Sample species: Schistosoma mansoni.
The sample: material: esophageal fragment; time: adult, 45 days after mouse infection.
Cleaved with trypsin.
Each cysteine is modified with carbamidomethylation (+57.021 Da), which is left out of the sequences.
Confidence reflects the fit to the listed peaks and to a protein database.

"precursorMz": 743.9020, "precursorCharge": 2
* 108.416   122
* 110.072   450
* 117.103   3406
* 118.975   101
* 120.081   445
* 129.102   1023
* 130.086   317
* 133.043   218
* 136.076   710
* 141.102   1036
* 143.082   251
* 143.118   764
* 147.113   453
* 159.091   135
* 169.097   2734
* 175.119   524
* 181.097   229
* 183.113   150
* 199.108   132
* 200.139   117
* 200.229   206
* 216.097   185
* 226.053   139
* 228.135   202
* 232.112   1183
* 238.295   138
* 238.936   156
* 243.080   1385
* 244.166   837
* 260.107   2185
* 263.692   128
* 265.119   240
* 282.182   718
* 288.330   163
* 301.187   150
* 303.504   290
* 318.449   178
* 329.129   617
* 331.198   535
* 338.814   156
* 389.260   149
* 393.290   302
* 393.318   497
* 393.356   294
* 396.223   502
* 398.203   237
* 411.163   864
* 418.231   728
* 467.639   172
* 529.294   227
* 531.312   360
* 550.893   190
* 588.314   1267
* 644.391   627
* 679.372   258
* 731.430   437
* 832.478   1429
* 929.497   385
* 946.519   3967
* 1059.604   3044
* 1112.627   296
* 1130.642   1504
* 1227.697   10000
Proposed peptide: VCPAINTSLLSSPK (0.99)
Modifications: only the fixed ones
Calculated mass: 1485.7861 Da
Explained intensity: 69%
Cleavages seen: 11 of 13
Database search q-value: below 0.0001
Measured neutral mass: 1485.789 Da
Explained peaks: 1227.697 is y12; 946.519 is y9; 1059.604 is y10; 169.097 is PA internal; 260.107 is b2; 1130.642 is y11; 832.478 is y8; 232.112 is a2; 141.102 is PA-CO internal; 129.102 is y1-H2O; 244.166 is y2; 418.231 is y4; 282.182 is PAI internal; 329.129 is CPA internal; 331.198 is y3; 396.223 is PAIN internal; 147.113 is y1; 731.430 is y7; 929.497 is y9-NH3; 531.312 is y5; 130.086 is y1-NH3; 1112.627 is y11-H2O; 133.043 is imm(C(cam)); 228.135 is IN internal; 216.097 is NT internal; 200.139 is IN-CO internal